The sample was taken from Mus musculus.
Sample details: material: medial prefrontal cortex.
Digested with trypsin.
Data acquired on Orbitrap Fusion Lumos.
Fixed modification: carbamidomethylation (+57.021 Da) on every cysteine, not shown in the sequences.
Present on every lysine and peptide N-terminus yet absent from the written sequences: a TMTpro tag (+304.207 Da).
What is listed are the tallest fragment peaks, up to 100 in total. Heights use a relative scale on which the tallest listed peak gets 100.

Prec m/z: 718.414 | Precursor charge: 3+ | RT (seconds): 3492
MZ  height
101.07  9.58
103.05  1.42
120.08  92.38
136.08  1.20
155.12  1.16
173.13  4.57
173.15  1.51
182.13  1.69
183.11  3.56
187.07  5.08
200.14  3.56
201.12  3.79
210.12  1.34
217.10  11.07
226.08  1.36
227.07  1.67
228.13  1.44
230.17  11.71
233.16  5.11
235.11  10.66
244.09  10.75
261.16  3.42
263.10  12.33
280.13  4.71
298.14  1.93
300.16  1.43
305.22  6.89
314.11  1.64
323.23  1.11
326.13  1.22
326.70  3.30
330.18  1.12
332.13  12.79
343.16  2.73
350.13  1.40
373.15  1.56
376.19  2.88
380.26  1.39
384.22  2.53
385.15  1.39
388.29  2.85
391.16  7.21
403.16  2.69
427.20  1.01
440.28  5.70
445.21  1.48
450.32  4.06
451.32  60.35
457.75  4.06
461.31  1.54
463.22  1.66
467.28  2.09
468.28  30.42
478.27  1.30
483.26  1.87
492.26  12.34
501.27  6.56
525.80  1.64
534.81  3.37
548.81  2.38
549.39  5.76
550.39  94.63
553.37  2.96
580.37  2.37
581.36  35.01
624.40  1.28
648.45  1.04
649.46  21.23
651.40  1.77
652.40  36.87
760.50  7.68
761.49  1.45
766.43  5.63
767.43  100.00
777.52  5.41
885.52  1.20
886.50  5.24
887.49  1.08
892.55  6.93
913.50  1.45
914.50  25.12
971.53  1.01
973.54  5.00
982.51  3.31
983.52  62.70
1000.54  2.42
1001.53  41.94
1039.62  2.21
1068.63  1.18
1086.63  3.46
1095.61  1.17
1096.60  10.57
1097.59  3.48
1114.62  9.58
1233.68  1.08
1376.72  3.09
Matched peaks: 101.07 [imm. Q], 120.08 [imm. F], 136.08 [imm. Y], 173.13 [int SL-CO], 183.11 [int SL-H2O], 187.07 [int AD], 200.14 [int QV-CO], 201.12 [int SL], 217.10 [int FS-H2O], 228.13 [int QV], 233.16 [int LF-CO], 235.11 [int FS], 244.09 [int DQ], 261.16 [int LF], 263.10 [int DF], 300.16 [int IAD], 305.22 [whole tag], 332.13 [int DFS-H2O], 343.16 [int DQV], 350.13 [int DFS], 376.19 [int LFD], 391.16 [int FDQ], 440.28 [a1], 451.32 [y1], 463.22 [int DFSL], 468.28 [b1], 550.39 [y2], 553.37 [a2], 581.36 [b2], 624.40 [a3], 649.46 [y3], 652.40 [b3], 760.50 [y4-NH3], 767.43 [b4], 777.52 [y4], 886.50 [a5], 892.55 [y5], 914.50 [b5], 973.54 [a6], 983.52 [b6-H2O], 1001.53 [b6], 1039.62 [y6], 1086.63 [a7], 1096.60 [b7-H2O], 1114.62 [b7], 1376.72 [b9]
Candidate: YIADFSLFDQVVK
Conf.: 99%
PTMs: only the fixed ones
Chemical formula: C90[13C]14H159N17[15N]4O27
Intensity explained: 86%
Bonds covered: 12 of 12
Measured neutral mass: 2152.220 Da